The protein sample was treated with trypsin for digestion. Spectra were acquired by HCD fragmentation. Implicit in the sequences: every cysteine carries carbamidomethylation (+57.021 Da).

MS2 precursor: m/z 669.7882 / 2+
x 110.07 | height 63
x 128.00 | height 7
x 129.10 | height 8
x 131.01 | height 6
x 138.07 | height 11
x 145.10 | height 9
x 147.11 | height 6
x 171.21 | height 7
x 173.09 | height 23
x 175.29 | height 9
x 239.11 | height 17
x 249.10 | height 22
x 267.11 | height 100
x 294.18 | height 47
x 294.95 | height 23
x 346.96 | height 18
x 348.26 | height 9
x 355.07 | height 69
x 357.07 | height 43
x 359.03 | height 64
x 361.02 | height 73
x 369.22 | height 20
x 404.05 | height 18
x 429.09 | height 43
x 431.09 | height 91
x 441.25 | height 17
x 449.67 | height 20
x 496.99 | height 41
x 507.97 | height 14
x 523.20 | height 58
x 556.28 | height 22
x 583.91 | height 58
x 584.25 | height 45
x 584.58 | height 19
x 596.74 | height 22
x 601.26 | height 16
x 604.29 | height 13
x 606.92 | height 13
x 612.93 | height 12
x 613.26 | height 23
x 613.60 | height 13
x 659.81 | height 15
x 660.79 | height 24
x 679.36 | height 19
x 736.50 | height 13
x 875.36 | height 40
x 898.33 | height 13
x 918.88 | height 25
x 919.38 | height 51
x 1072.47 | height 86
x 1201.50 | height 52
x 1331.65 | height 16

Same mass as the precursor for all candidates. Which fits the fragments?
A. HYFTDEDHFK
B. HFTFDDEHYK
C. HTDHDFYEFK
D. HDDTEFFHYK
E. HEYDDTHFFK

The answer is E.

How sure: very strong, 99%
Fragment ions: y1 +K (147.11), y2 +F (294.18), y3 +F (441.25), y5 +TH (679.36), y8 +YDD (1072.47), y9 +E (1201.50), y9^2 (601.26), b2 +HE (267.11), b7 (898.33), b7^2 (449.67), b8^2 +F (523.20), b9^2 +F (596.74), y1-18 (129.10), b2-18 (249.10), a2 (239.11), precursor-18^2 (660.79), immonium H (110.07)